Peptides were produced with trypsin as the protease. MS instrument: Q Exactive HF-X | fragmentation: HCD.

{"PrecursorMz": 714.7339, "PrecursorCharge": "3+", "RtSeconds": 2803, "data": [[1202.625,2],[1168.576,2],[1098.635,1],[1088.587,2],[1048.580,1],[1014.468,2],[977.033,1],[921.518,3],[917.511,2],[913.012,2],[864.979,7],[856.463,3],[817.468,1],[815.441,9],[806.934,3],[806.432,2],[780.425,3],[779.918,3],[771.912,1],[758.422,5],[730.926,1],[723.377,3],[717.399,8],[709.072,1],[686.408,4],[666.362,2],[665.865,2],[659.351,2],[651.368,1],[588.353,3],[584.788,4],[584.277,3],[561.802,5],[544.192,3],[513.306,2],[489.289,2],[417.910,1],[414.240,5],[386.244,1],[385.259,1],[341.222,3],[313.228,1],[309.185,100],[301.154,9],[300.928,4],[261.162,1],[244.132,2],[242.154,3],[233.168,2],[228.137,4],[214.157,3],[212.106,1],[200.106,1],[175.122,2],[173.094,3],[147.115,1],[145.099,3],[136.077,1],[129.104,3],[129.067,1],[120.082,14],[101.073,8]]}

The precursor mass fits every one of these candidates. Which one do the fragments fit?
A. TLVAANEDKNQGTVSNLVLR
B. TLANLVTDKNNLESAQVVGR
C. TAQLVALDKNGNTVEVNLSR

Best fit: C

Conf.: 99%
What each peak is:
101.073: imm Q
145.099: a2+
173.094: b2+
175.122: y1+
301.154: b3+
341.222: int QLV
386.244: a4+
414.240: b4+
489.289: y4+
513.306: b5+
588.353: y5+
665.865: y12++
666.362: y12++ iso1
717.399: y6+
723.377: y13++
779.918: y14++
780.425: y14++ iso1
806.432: y15-H2O++
806.934: y15-NH3++
815.441: y15++
856.463: y16-NH3++
864.979: y16++
913.012: y17-NH3++
917.511: y8+
921.518: y17++
977.033: y18-NH3++
1088.587: y10+
1202.625: y11+